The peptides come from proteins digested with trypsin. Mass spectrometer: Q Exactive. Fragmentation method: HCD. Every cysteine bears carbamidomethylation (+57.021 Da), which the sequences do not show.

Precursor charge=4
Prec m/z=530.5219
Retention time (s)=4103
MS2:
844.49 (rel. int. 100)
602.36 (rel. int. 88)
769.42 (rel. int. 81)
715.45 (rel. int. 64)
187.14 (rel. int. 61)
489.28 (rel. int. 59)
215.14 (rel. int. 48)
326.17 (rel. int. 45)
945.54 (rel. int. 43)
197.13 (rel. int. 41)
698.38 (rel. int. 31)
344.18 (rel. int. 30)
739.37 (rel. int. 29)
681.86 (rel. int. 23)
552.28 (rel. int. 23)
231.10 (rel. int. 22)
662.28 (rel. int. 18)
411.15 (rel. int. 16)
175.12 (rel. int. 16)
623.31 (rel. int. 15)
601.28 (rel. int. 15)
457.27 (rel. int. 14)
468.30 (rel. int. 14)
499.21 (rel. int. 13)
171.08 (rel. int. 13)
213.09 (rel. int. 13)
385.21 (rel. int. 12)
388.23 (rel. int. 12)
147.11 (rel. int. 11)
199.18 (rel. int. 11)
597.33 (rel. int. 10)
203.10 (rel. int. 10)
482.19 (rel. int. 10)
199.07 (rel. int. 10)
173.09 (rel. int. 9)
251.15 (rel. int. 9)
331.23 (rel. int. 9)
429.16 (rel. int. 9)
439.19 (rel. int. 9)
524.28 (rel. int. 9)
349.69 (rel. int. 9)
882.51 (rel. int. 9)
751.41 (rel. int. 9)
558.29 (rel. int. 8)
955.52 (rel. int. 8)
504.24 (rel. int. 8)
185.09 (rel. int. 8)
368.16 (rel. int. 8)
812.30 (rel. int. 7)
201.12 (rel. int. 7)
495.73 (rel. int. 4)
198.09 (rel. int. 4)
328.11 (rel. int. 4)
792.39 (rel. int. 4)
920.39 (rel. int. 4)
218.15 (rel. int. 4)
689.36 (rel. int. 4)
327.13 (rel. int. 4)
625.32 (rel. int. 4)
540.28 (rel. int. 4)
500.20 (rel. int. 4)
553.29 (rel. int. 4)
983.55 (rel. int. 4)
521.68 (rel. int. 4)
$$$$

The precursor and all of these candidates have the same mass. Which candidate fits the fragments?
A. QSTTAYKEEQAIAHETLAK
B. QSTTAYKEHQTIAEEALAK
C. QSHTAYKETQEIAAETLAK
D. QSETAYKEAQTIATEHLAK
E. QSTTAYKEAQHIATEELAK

D fits best. Matched b and y ions: 8 for A, 5 for B, 4 for C, 11 for D and 3 for E.

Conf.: very strong, 99%
Fragment ions: y7 at 769.42 | y6 at 698.38 | b6-H2O at 662.28 | y4 at 468.30 | b5-H2O at 499.21 | y7++ at 385.21 | y1 at 147.11 | y5 at 597.33 | b2-NH3 at 199.07 | y3 at 331.23 | b4-NH3 at 429.16 | int ATEH at 439.19 | y6++ at 349.69 | y8 at 882.51 | y7-H2O at 751.41 | int TEH at 368.16 | y2-NH3 at 201.12 | b9-H2O++ at 495.73 | b2-H2O at 198.09 | b3-NH3 at 328.11 | b8-NH3 at 920.39 | y2 at 218.15 | b3-H2O at 327.13 | b5-NH3 at 500.20 | y9 at 983.55